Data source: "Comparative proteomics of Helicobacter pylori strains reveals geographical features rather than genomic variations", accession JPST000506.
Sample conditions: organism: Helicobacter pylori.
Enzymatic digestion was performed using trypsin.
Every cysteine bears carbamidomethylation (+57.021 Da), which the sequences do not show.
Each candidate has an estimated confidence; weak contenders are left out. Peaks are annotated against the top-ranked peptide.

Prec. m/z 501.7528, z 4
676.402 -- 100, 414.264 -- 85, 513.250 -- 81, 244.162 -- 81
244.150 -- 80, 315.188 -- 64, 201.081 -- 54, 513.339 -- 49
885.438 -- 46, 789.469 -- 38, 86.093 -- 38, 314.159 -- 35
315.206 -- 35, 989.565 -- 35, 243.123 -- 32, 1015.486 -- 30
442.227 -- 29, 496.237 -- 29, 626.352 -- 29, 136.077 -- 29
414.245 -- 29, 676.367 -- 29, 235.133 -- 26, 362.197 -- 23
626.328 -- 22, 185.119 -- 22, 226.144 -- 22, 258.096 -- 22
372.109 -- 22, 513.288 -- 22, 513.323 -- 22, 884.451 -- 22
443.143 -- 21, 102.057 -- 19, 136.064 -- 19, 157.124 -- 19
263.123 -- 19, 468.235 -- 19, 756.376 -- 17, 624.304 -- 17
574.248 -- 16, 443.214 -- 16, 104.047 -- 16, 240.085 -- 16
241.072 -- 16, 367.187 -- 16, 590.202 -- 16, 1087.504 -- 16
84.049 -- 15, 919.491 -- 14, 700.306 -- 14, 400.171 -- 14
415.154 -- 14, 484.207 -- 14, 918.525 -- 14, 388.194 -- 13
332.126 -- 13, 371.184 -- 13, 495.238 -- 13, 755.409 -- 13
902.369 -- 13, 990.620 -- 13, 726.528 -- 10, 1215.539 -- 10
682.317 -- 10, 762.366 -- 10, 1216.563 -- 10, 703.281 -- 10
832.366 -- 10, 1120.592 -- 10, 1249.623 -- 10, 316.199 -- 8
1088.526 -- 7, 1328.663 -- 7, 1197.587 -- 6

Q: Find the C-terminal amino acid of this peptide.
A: Lysine (K)

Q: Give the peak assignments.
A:
244.162: y(2)+ +PK
315.206: y(3)+ +A
414.264: y(4)+ +V
513.339: y(5)+ +V
676.402: y(6)+ +Y
918.525: y(8)+ +EI
989.565: y(9)+ +A
1120.592: y(10)+ +M
442.227: b(4)+
626.352: b(6)+ +AL
884.451: b(8)+ +EE
1015.486: b(9)+ +M
1215.539: b(11)+ +AE
1328.663: b(12)+ +I
496.237: b(5)-NH3+
332.126: int. EMA
443.214: int. ALEE
136.077: Y immonium

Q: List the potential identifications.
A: ALEQALEEMAEIYVVAPK, 0.99

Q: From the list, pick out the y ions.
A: y2, y3, y4, y5, y6, y8, y9 and y10.

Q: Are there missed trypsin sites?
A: No, none.

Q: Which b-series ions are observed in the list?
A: b4, b6, b8, b9, b11 and b12.

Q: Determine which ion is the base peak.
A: The ion y(6)+ accounts for m/z 676.402: the last 6 residues (YVVAPK), charge 1+.